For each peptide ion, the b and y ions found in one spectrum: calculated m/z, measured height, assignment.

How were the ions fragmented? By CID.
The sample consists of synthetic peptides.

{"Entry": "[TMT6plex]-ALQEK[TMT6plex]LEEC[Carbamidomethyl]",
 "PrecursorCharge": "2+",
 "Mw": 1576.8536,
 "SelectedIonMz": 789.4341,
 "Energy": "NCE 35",
 "peaks": [[301.207,100,"b1"],[414.291,110,"b2"],[514.829,210,"b5++"],[542.350,100,"b3"],[571.371,220,"b6++"],[582.792,10,"y7++"],[635.892,849,"b7++"],[639.334,10,"y8++"],[671.393,170,"b4"],[700.414,999,"b8++"],[907.476,170,"y5"],[1028.651,30,"b5"],[1036.518,100,"y6"],[1141.734,30,"b6"],[1164.577,90,"y7"],[1270.777,40,"b7"],[1277.661,130,"y8"]]}

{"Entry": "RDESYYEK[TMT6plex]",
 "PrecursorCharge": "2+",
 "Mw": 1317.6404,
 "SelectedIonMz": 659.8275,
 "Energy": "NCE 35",
 "peaks": [[244.609,51,"b4++"],[272.135,398,"b2"],[376.276,999,"y1"],[401.178,581,"b3"],[407.672,10,"b6++"],[416.226,20,"y4++"],[459.742,102,"y5++"],[472.193,265,"b7++"],[488.210,92,"b4"],[505.318,357,"y2"],[524.263,122,"y6++"],[581.777,336,"y7++"],[668.382,408,"y3"],[814.337,112,"b6"],[831.445,275,"y4"],[918.477,856,"y5"],[943.379,622,"b7"],[1047.520,418,"y6"],[1162.547,979,"y7"]]}

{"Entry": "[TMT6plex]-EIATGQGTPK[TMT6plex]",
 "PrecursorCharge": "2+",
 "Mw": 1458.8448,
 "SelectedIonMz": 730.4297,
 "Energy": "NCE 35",
 "peaks": [[359.213,390,"b1"],[376.276,110,"y1"],[459.266,20,"y7++"],[472.297,380,"b2"],[473.328,999,"y2"],[543.334,350,"b3"],[551.327,10,"y9++"],[574.376,80,"y3"],[631.398,280,"y4"],[644.382,240,"b4"],[701.403,170,"b5"],[759.456,50,"y5"],[816.478,280,"y6"],[829.462,260,"b6"],[886.483,120,"b7"],[917.525,340,"y7"],[987.531,529,"b8"],[988.562,539,"y8"],[1084.584,20,"b9"],[1101.646,220,"y9"]]}

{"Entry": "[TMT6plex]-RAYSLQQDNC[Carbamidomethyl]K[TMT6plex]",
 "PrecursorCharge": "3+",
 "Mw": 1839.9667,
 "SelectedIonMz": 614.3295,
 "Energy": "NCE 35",
 "peaks": [[325.678,768,"y3++"],[354.206,192,"b4++"],[376.276,192,"y1"],[410.748,38,"b5++"],[474.777,192,"b6++"],[536.306,192,"y2"],[538.806,269,"b7++"],[596.320,999,"b8++"],[650.349,423,"y3"],[653.341,154,"b9++"],[733.356,77,"b10++"],[765.376,192,"y4"],[820.488,77,"b5"],[893.435,115,"y5"],[948.546,77,"b6"]]}

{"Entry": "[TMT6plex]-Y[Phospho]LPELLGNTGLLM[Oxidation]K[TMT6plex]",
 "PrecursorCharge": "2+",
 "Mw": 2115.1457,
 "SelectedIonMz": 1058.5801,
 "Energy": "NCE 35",
 "peaks": [[376.276,362,"y1"],[473.200,551,"b1"],[523.311,69,"y2"],[539.810,52,"y8++"],[586.284,792,"b2"],[596.352,34,"y9++"],[636.395,121,"y3"],[652.894,34,"y10++"],[683.337,69,"b3"],[717.415,69,"y11++"],[749.479,103,"y4"],[765.942,86,"y12++"],[806.501,207,"y5"],[812.379,396,"b4"],[822.484,52,"y13++"],[907.548,172,"y6"],[925.463,379,"b5"],[1021.591,465,"y7"],[1038.547,999,"b6"],[1078.613,448,"y8"],[1095.569,121,"b7"],[1191.697,224,"y9"],[1209.612,207,"b8"],[1304.781,224,"y10"],[1310.660,34,"b9"],[1367.681,34,"b10"],[1433.823,69,"y11"],[1480.765,121,"b11"],[1530.876,327,"y12"],[1593.849,103,"b12"],[1643.960,121,"y13"],[1740.885,52,"b13"]]}

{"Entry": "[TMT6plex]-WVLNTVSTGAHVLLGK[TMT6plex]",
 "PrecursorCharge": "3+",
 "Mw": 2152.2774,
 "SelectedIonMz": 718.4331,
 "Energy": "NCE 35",
 "peaks": [[273.694,20,"y3++"],[330.236,40,"y4++"],[376.276,120,"y1"],[416.250,20,"b1"],[433.297,599,"y2"],[448.300,90,"y6++"],[483.819,20,"y7++"],[512.329,40,"y8++"],[515.318,180,"b2"],[546.381,480,"y3"],[562.853,100,"y9++"],[606.369,90,"y10++"],[628.402,210,"b3"],[655.903,20,"y11++"],[659.465,999,"y4"],[698.383,679,"b11++"],[706.427,180,"y12++"],[747.917,829,"b12++"],[758.534,250,"y5"],[763.449,40,"y13++"],[804.459,360,"b13++"],[819.991,50,"y14++"],[843.493,50,"b5"],[861.001,240,"b14++"],[869.525,50,"y15++"],[889.512,50,"b15++"],[895.593,80,"y6"],[942.561,120,"b6"],[966.630,40,"y7"],[1023.651,20,"y8"],[1029.593,60,"b7"],[1124.699,20,"y9"],[1130.641,30,"b8"],[1187.662,40,"b9"],[1211.731,40,"y10"],[1258.699,320,"b10"]]}

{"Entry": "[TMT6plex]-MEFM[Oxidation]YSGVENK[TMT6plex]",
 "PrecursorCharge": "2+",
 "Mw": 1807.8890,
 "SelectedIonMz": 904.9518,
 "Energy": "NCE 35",
 "peaks": [[361.211,160,"b1"],[376.276,200,"y1"],[490.319,999,"y2"],[619.361,320,"y3"],[637.322,390,"b3"],[718.430,90,"y4"],[775.451,410,"y5"],[784.357,230,"b4"],[862.483,420,"y6"],[947.420,170,"b5"],[1025.547,380,"y7"],[1034.453,140,"b6"],[1091.474,90,"b7"],[1172.582,150,"y8"],[1190.542,230,"b8"],[1319.650,509,"y9"],[1433.628,80,"b10"],[1448.693,160,"y10"]]}

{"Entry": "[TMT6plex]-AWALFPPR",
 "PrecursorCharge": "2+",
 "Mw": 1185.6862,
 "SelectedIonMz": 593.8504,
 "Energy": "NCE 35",
 "peaks": [[175.119,40,"y1"],[272.172,20,"y2"],[301.207,240,"b1"],[350.711,40,"y6++"],[369.224,250,"y3"],[487.287,190,"b2"],[516.293,190,"y4"],[558.324,330,"b3"],[629.377,160,"y5"],[671.408,739,"b4"],[700.414,300,"y6"],[818.476,999,"b5"],[886.493,480,"y7"],[915.529,30,"b6"],[1012.582,20,"b7"]]}

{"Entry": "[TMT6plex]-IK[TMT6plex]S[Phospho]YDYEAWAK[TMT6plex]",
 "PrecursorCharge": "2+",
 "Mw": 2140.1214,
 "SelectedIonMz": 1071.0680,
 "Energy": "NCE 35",
 "peaks": [[343.254,30,"b1"],[376.276,230,"y1"],[447.313,130,"y2"],[556.285,330,"y7++"],[573.304,10,"b5++"],[633.392,90,"y3"],[700.512,150,"b2"],[704.429,230,"y4"],[719.357,10,"b7++"],[754.876,10,"b8++"],[833.472,70,"y5"],[867.510,10,"b3"],[883.434,999,"b10++"],[899.945,20,"y10++"],[996.535,789,"y6"],[1030.574,80,"b4"],[1111.562,70,"y7"],[1145.601,270,"b5"],[1274.625,190,"y8"],[1308.664,30,"b6"],[1437.707,90,"b7"],[1441.624,20,"y9"],[1508.744,50,"b8"],[1694.823,30,"b9"],[1765.860,50,"b10"]]}